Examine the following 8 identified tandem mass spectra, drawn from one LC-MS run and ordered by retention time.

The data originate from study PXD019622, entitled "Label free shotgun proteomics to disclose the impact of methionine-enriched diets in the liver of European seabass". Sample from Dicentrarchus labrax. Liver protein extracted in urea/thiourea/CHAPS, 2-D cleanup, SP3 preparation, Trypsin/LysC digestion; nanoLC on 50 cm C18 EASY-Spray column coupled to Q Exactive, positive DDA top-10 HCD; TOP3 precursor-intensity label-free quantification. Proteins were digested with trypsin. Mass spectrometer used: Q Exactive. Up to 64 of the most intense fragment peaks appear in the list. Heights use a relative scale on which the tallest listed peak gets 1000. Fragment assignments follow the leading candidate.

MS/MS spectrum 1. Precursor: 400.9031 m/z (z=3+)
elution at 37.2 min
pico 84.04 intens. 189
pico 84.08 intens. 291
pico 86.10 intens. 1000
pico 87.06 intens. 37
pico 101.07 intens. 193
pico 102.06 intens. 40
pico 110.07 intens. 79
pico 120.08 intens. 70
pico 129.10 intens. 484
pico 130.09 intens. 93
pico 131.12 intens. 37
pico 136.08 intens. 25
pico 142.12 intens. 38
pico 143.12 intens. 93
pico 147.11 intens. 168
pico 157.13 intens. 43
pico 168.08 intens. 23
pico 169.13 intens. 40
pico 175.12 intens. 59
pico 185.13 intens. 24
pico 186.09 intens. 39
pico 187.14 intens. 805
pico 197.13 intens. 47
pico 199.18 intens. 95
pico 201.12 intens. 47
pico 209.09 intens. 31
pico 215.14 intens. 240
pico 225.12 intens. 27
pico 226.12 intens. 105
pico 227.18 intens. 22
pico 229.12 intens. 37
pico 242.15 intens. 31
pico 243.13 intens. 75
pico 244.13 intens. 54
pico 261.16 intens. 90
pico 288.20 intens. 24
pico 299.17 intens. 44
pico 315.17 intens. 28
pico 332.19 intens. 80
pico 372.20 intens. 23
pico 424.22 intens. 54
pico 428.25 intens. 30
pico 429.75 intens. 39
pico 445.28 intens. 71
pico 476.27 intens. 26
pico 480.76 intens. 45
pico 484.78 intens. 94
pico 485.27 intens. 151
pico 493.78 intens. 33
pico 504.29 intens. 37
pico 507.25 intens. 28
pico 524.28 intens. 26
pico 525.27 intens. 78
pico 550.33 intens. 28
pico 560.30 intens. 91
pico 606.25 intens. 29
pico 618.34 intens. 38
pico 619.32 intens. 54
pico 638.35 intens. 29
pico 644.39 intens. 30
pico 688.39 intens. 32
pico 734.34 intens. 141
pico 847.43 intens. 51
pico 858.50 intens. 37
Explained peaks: imm(Q-NH3) 84.04, imm(K-NH3) 84.08, imm(L/I) 86.10, imm(N) 87.06, imm(Q) 101.07, y(1)-H2O 129.10, y(1)-NH3 130.09, y(1) 147.11, IA-CO internal 157.13, IA internal 185.13, QG internal 186.09, a(2) 187.14, b(2)-H2O 197.13, DI-CO internal 201.12, b(2) 215.14, DI internal 229.12, LQ internal 242.15, y(2)-NH3 244.13, y(2) 261.16, LQG internal 299.17, y(3)-NH3 315.17, y(3) 332.19, y(4)-NH3 428.25, y(8)++ 429.75, y(4) 445.28, y(9)-H2O++ 484.78, y(9)-NH3++ 485.27, y(9)++ 493.78, y(10)++ 550.33, y(5) 560.30, y(6) 688.39, y(8) 858.50
Leading candidate: TLQGLKDIANK [secure]
Calculated mass: 1199.6874 Da
Mass error: +0.1 ppm
Order not shown by the fragments: G4-L5
Likely interfering peptide: LELLDDNSRK/3 at m/z 401.55, with b(2) 243.13, y(4) 504.29, y(5) 619.32, y(6) 734.34, y(7) 847.43

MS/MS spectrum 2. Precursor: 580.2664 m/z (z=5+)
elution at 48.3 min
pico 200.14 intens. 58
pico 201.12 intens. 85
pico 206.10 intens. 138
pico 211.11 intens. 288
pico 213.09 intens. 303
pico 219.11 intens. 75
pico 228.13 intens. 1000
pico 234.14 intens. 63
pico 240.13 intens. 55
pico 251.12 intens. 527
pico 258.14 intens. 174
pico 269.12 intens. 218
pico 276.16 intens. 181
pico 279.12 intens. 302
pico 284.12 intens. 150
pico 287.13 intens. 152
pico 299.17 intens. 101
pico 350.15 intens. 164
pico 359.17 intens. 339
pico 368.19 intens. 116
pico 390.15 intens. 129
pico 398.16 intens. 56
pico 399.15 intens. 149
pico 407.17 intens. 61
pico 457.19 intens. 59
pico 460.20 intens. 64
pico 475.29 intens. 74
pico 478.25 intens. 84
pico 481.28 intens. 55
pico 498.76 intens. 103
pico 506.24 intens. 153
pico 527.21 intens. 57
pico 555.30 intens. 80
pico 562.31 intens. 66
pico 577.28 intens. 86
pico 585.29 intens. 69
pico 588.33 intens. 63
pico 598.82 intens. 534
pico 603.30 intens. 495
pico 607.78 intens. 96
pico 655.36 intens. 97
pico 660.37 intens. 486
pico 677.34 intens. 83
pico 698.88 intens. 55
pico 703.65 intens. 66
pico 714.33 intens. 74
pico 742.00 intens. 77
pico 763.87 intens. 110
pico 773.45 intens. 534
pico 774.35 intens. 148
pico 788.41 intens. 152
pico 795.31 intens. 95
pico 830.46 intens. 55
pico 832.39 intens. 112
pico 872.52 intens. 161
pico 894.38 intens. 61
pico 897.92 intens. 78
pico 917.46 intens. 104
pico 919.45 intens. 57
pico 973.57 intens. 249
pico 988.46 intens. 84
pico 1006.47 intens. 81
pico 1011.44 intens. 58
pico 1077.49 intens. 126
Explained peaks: a(2) 200.14, b(2)-NH3 211.11, b(2) 228.13, y(2)-H2O 258.14, y(2) 276.16, APD internal 284.12, MFA internal 350.15, b(3) 359.17, PDAD internal 399.15, QMF internal 407.17, PTEE internal 457.19, a(4) 478.25, b(4) 506.24, PDADQ internal 527.21, b(5) 577.28, y(5)-H2O 585.29, y(5) 603.30, y(10)++ 607.78, y(18)+++ 703.65, y(12)++ 714.33, y(19)+++ 742.00, y(13)++ 763.87, y(20)+++ 774.35, y(7) 788.41, y(14)++ 832.39, y(15)++ 897.92, y(8) 917.46, y(9) 1077.49
Leading candidate: VQMFAPDADQMHVVNHC(+57.02)EGKPTEEK [secure]
Calculated mass: 2896.2942 Da
Mass error: +0.5 ppm
Order not shown by the fragments: V1-Q2, A8-Q10, V14-N15, G19-K20, P21-E23, E24-K25

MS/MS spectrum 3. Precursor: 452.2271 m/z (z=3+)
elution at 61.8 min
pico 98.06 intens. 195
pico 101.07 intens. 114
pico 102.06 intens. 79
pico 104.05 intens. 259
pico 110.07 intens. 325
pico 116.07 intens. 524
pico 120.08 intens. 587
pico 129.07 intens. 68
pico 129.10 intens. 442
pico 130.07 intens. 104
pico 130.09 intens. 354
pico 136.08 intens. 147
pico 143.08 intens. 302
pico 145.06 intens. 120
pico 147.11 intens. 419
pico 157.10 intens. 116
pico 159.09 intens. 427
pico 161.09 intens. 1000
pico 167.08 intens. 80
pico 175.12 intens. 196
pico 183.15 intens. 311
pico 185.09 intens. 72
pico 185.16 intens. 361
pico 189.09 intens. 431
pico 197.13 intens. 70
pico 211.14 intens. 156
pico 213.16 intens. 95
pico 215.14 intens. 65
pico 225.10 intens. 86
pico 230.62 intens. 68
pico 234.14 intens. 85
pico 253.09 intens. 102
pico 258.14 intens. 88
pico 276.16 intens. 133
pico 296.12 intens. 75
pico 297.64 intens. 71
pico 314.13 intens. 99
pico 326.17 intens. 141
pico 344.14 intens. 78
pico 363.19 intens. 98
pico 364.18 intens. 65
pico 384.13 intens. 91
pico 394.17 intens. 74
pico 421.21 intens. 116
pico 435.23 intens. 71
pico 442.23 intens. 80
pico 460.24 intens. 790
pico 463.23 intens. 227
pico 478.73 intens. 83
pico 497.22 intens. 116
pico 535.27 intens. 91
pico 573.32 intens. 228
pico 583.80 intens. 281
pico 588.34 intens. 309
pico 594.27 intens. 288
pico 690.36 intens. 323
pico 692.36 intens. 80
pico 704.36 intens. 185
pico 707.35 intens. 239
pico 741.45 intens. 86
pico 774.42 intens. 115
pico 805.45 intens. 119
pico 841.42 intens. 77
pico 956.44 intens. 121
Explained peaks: imm(E) 102.06, imm(M) 104.05, imm(H) 110.07, y(1)-H2O 129.10, y(1)-NH3 130.09, y(1) 147.11, SP-CO internal 157.10, a(2) 161.09, SP-H2O internal 167.08, PL-CO internal 183.15, SP internal 185.09, b(2) 189.09, PL internal 211.14, DH-CO internal 225.10, y(4)++ 230.62, DH internal 253.09, a(3) 258.14, y(2) 276.16, PSE-H2O internal 296.12, PSE internal 314.13, PLD internal 326.17, y(3) 363.19, DHM internal 384.13, y(7)++ 421.21, y(4)-H2O 442.23, y(4) 460.24, PLDH internal 463.23, y(8)++ 478.73, LDHM internal 497.22, y(9)++ 535.27, y(5) 573.32, y(10)++ 583.80, PLDHM internal 594.27, y(6) 704.36, PLDHML internal 707.35, y(7) 841.42, y(8) 956.44
Leading candidate: TSPLDHMLPSEK [secure]
Calculated mass: 1353.6599 Da
Mass error: -0.3 ppm
Order not shown by the fragments: T1-S2

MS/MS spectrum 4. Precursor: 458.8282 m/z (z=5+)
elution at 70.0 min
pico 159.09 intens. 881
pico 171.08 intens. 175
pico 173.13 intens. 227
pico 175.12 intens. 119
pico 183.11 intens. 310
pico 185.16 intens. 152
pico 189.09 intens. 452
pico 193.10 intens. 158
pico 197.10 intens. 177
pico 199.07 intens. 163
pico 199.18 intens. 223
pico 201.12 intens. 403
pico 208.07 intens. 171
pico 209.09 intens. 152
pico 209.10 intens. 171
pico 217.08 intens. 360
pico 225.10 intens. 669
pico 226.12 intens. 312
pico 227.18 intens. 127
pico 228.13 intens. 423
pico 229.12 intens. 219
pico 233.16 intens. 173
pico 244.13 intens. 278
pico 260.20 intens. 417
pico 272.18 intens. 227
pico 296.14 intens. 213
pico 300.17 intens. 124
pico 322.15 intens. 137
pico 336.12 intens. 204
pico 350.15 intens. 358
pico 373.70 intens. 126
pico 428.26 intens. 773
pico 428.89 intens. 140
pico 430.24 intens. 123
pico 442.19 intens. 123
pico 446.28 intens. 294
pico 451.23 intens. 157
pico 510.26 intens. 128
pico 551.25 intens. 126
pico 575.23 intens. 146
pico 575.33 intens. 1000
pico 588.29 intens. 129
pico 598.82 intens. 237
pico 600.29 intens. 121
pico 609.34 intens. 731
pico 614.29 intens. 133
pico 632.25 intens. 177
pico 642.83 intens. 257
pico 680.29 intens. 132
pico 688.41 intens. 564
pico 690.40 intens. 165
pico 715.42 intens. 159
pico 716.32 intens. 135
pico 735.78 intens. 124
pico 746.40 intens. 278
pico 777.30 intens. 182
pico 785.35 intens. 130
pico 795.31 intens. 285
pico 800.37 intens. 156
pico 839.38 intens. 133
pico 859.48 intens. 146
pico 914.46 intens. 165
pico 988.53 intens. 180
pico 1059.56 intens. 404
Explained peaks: imm(W) 159.09, a(2) 201.12, b(2) 229.12, y(2) 260.20, SHA internal 296.14, DGY internal 336.12, y(5)++ 373.70, y(6)++ 430.24, y(3) 446.28, HAEL internal 451.23, y(9)++ 598.82, LHYW internal 600.29, y(4) 609.34, b(13)++ 716.32, y(5) 746.40, y(6) 859.48, y(15)-H2O++ 914.46, y(7) 988.53, y(8) 1059.56
Leading candidate: IDTDKDGYVSHAELHYWIK [secure]
Calculated mass: 2289.1066 Da
Mass error: -0.9 ppm
Order not shown by the fragments: I1-D2, T3-S10, I18-K19

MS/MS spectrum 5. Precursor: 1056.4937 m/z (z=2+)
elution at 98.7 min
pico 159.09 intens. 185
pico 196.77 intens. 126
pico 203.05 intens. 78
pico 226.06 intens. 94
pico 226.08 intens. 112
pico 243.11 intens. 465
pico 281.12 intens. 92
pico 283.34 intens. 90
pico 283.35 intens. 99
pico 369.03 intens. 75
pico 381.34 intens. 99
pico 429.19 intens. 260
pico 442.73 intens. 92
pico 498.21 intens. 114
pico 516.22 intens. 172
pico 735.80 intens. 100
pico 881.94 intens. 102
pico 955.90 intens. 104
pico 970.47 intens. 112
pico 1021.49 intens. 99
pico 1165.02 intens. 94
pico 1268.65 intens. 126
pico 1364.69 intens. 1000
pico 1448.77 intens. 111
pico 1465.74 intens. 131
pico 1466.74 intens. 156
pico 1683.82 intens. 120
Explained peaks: imm(W) 159.09, b(2)-NH3 226.08, b(2) 243.11, b(3) 429.19, b(4)-H2O 498.21, b(4) 516.22, y(8) 970.47, y(12) 1364.69, y(13) 1465.74, y(13) isotope 1466.74, y(15) 1683.82
Leading candidate: NQWSMTPPTVNAYYNPTK [probable]
Calculated mass: 2110.9782 Da
Mass error: -2.5 ppm
Order not shown by the fragments: N1-Q2, P7-V10, N11-K18

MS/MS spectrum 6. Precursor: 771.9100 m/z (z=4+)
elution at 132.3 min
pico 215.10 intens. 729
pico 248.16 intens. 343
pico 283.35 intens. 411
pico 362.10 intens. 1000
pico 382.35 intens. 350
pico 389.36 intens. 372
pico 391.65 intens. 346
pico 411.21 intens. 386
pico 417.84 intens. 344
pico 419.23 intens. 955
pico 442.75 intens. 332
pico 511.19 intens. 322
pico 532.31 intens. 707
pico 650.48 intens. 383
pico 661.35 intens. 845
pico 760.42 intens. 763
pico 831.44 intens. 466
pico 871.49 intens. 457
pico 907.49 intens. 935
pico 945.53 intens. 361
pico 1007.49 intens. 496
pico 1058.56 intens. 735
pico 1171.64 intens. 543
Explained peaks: b(2) 215.10, y(2) 248.16, y(4) 419.23, y(5) 532.31, y(6) 661.35, y(7) 760.42, y(8) 907.49
Leading candidate: DVLGATVSDKVPLPEHGVYTVFVELGNTK [probable]
Calculated mass: 3083.6179 Da
Mass error: -2.3 ppm
Order not shown by the fragments: D1-V2, L3-V21, G26-N27, T28-K29

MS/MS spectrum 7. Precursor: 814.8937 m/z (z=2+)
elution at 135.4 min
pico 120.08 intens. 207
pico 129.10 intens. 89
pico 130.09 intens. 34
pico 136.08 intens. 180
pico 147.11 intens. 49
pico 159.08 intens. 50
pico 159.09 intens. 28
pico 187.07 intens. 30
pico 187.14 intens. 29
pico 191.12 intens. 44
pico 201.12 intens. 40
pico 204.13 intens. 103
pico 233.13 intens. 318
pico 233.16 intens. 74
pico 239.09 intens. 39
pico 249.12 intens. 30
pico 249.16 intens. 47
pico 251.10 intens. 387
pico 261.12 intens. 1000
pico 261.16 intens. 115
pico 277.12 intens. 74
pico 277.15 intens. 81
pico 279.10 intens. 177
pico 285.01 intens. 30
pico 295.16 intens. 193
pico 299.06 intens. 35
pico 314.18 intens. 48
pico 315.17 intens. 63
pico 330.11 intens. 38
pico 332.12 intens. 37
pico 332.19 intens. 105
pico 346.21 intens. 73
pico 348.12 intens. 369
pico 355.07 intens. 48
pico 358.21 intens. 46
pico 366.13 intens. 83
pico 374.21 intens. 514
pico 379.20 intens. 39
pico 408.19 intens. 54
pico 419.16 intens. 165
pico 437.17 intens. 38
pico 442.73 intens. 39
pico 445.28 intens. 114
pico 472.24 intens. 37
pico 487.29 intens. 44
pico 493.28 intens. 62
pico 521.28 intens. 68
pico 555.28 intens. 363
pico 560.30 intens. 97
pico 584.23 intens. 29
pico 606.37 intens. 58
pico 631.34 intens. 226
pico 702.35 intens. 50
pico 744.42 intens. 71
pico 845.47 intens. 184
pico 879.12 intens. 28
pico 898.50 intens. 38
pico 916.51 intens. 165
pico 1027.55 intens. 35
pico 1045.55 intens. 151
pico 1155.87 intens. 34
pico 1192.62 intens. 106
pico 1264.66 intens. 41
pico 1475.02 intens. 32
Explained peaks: imm(F) 120.08, y(1)-H2O 129.10, y(1)-NH3 130.09, imm(Y) 136.08, y(1) 147.11, SA internal 159.08, AD internal 187.07, y(2) 204.13, FE-CO internal 249.12, a(2) 251.10, FE internal 277.12, b(2) 279.10, y(3)-H2O 314.18, y(3)-NH3 315.17, y(3) 332.19, b(3)-H2O 348.12, b(3) 366.13, b(4)-H2O 419.16, b(4) 437.17, y(4) 445.28, y(5) 560.30, b(5) 584.23, y(6) 631.34, y(7) 744.42, y(8) 845.47, y(9)-H2O 898.50, y(9) 916.51, y(10)-H2O 1027.55, y(10) 1045.55, y(11) 1192.62
Leading candidate: DYSAFEATIADLQGK [secure]
Calculated mass: 1627.7730 Da
Mass error: -0.1 ppm
Order not shown by the fragments: D1-Y2

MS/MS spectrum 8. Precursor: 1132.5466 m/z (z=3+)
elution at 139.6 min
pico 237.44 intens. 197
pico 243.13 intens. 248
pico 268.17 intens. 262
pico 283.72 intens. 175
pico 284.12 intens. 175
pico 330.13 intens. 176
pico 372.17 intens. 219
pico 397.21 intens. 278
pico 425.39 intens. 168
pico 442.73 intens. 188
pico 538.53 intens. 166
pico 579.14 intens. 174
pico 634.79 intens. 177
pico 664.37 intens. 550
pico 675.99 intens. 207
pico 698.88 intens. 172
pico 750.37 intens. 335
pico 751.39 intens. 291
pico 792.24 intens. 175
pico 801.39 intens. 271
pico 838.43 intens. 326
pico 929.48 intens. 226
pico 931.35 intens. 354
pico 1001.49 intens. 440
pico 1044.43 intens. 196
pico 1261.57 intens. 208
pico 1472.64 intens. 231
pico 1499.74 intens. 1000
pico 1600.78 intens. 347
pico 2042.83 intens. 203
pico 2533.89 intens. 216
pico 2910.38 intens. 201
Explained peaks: b(2) 243.13, GPL internal 268.17, EGP internal 284.12, EEA internal 330.13, b(3) 372.17, y(3) 397.21, y(6) 664.37, y(15)++ 750.37, y(7) 751.39, y(8) 838.43, b(8) 931.35, y(9) 1001.49, b(9) 1044.43, b(13) 1472.64, y(15) 1499.74, y(16) 1600.78
Leading candidate: LEEAEEDDLELEGPLLTPGSGSIYSSPGLYSK [probable]
Calculated mass: 3394.6192 Da
Mass error: -0.3 ppm
Order not shown by the fragments: L1-E2, A4-D8, E10-G13, P14-L16, P18-I23, P27-L29, Y30-K32